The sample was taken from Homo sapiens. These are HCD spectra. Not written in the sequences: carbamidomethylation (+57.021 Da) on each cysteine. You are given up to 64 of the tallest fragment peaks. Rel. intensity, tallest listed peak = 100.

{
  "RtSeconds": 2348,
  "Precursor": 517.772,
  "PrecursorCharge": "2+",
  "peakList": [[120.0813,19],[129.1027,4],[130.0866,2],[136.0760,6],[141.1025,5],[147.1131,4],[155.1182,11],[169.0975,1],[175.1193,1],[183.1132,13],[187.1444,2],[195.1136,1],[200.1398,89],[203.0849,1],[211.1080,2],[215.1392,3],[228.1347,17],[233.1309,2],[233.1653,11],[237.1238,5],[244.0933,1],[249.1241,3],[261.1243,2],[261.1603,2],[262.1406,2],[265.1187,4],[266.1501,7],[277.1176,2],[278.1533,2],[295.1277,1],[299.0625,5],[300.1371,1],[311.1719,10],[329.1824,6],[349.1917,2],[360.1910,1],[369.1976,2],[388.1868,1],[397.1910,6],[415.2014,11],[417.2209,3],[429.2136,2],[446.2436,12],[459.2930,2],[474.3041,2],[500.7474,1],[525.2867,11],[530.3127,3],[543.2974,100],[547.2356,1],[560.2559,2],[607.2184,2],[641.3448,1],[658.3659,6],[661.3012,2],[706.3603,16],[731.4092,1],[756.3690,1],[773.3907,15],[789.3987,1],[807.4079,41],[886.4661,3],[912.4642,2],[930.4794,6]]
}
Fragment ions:
y(1)	147.1131
y(2)	278.1533
y(3)	349.1917
y(4)	446.2436
y(5)	543.2974
y(6)	706.3603
y(7)	807.4079
b(2)	228.1347
b(3)	329.1824
y(1)-H2O	129.1027
y(1)-NH3	130.0866
y(2)-NH3	261.1243
y(4)-NH3	429.2136
y(7)-H2O	789.3987
b(2)-NH3	211.1080
b(3)-H2O	311.1719
a(2)	200.1398
internal-PA-CO	141.1025
internal-PA	169.0975
internal-IT-CO	187.1444
internal-PP	195.1136
internal-AM	203.0849
internal-IT	215.1392
internal-TY-CO	237.1238
internal-TY	265.1187
internal-PPA	266.1501
internal-PAM	300.1371
internal-PPAM	397.1910
imm. Y	136.0760
Peptide call: NITYPPAMK
Est. probability: 0.99
Other possibilities: n/a
Chemical formula: C47H75N11O13S
Matched intensity: 70%
Cleavages seen: 7 of 8
Source protein: Tyrosine-protein phosphatase non-receptor type 6 (PTPN6, P29350)
Protein positions: 538-546
Residues whose order the peaks leave open: N1-I2